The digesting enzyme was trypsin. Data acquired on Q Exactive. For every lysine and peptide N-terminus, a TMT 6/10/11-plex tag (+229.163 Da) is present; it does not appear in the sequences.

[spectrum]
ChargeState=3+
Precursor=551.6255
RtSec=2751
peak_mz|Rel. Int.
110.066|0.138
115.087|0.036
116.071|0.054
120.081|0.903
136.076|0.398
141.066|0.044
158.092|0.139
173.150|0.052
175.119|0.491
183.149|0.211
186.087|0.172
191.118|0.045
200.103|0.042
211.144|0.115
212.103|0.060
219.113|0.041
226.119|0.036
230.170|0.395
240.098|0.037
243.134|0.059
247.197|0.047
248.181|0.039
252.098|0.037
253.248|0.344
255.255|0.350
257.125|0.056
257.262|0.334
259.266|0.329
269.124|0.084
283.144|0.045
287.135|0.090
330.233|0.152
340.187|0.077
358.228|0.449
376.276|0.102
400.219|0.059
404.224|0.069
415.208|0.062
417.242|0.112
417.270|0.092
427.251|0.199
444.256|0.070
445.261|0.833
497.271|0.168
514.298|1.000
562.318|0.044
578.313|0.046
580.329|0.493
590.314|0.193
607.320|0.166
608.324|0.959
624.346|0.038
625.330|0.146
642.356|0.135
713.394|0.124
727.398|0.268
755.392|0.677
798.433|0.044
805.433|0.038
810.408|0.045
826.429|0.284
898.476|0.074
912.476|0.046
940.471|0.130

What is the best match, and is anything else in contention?
QSYFANAQPLQ[Deamidated]R
Match confidence: near certain
Could also be: n/a

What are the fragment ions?
120.081 → imm(F)
136.076 → imm(Y)
158.092 → y1-17
175.119 → y1
183.149 → internal PL-28
186.087 → internal AN
191.118 → internal FA-28
200.103 → internal AQ
211.144 → internal PL
219.113 → internal FA
226.119 → internal QP
230.170 → whole tag
243.134 → internal LQ[Deamidated]
257.125 → internal ANA
287.135 → y2-17
330.233 → a1
340.187 → internal PLQ[Deamidated]
358.228 → b1
400.219 → y3-17
417.242 → y3
417.270 → a2
427.251 → b2-18
445.261 → b2
497.271 → y4-17
514.298 → y4
580.329 → a3
590.314 → b3-18
608.324 → b3
625.330 → y5-17
642.356 → y5
713.394 → y6
727.398 → a4
755.392 → b4
798.433 → a5
810.408 → y7-17
826.429 → b5
898.476 → y8
912.476 → a6
940.471 → b6

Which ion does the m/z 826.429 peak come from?
At m/z 826.429: b5, corresponding to the first 5 residues (QSYFA), charge 1+.

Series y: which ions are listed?
y1, y3, y4, y5, y6 and y8.